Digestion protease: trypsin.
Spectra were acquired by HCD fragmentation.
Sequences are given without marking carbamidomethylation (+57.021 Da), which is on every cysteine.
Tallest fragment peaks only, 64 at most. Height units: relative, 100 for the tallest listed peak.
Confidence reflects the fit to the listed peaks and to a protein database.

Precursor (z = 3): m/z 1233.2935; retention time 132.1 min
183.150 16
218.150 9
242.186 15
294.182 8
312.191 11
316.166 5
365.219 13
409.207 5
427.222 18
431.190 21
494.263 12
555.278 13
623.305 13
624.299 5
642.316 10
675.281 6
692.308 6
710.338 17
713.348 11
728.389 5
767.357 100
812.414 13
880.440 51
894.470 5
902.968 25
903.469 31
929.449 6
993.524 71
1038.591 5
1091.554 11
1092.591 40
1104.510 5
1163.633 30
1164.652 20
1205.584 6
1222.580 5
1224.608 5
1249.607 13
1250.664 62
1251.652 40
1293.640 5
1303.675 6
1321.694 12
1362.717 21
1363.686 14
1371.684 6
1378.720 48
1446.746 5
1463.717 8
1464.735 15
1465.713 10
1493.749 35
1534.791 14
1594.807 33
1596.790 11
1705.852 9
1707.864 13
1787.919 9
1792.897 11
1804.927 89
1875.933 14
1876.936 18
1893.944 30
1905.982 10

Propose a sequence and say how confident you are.
LKPAFDFNGTGTLTAGNSTPLTDGASAVLLGSEEFAK
Probability: 99%

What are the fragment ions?
| m/z | ion |
|---|---|
| 218.150 | y2 |
| 242.186 | b2 |
| 294.182 | int. TPL-18 |
| 312.191 | int. TPL |
| 316.166 | int. PAF |
| 365.219 | y3 |
| 427.222 | int. PLTD |
| 431.190 | int. PAFD |
| 494.263 | y4 |
| 555.278 | int. PLTDGA |
| 623.305 | y5 |
| 692.308 | int. PAFDFN |
| 710.338 | y6 |
| 767.357 | y7 |
| 880.440 | y8 |
| 902.968 | y18^2 |
| 903.469 | y18^2 M+1 |
| 993.524 | y9 |
| 1091.554 | b10 |
| 1092.591 | y10 |
| 1163.633 | y11 |
| 1224.608 | b25^2 |
| 1249.607 | b12 |
| 1250.664 | y12 |
| 1303.675 | y13-18 |
| 1321.694 | y13 |
| 1362.717 | b13 |
| 1378.720 | y14 |
| 1493.749 | y15 |
| 1534.791 | b15 |
| 1594.807 | y16 |
| 1705.852 | b17 |
| 1707.864 | y17 |
| 1787.919 | y18-17 |
| 1792.897 | b18 |
| 1804.927 | y18 |
| 1875.933 | b19-18 |
| 1876.936 | b19-18 M+1 |
| 1893.944 | b19 |
| 1905.982 | y19 |